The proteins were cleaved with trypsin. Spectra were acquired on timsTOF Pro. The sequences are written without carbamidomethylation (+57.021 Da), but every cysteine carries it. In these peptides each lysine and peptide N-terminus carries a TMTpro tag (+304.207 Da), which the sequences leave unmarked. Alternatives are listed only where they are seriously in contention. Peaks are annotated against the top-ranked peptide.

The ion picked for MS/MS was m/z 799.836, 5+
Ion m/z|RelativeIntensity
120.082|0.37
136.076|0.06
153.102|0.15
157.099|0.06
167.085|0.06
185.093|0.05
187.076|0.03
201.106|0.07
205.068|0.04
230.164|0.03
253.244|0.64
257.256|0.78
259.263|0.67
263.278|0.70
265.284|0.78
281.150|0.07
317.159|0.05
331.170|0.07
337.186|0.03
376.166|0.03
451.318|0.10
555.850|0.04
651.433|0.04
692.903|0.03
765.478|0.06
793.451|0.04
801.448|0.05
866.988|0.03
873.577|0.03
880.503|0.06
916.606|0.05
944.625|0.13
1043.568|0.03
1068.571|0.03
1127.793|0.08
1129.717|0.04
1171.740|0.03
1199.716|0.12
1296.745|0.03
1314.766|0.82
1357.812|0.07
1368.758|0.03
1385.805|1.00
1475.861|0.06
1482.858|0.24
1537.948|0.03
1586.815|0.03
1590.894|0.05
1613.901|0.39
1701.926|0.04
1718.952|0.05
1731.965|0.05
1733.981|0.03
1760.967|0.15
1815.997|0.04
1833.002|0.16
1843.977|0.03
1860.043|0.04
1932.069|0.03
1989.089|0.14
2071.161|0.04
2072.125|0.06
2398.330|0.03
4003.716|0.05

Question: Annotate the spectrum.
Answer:
- 451.318: y1 +K
- 651.433: y3 +SL
- 765.478: y4 +N
- 880.503: y5 +D
- 1043.568: y6 +Y
- 1475.861: y7 +K
- 1590.894: y8 +D
- 1718.952: y9 +Q
- 1833.002: y10 +N
- 1932.069: y11 +V
- 1989.089: y12 +G
- 1068.571: y13 2+ +M[Oxidation]
- 873.577: b5
- 944.625: b6 +A
- 1314.766: b10
- 1385.805: b11 +A
- 1482.858: b12 +P
- 1613.901: b13 +M
- 1760.967: b14 +F
- 1860.043: b15 +V
- 1701.926: y9-NH3
- 2072.125: y13-CH4SO
- 555.850: b8-H2O 2+
- 1296.745: b10-H2O
- 1357.812: a11
- 185.093: internal PS
- 376.166: internal PMF
- 120.082: immonium F
- 136.076: immonium Y

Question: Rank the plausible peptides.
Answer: RVIISAPSADAPMFVM[Oxidation]GVNQDKYDNSLK (confidence 0.99)

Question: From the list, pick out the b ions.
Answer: b5, b6, b10, b11, b12, b13, b14 and b15.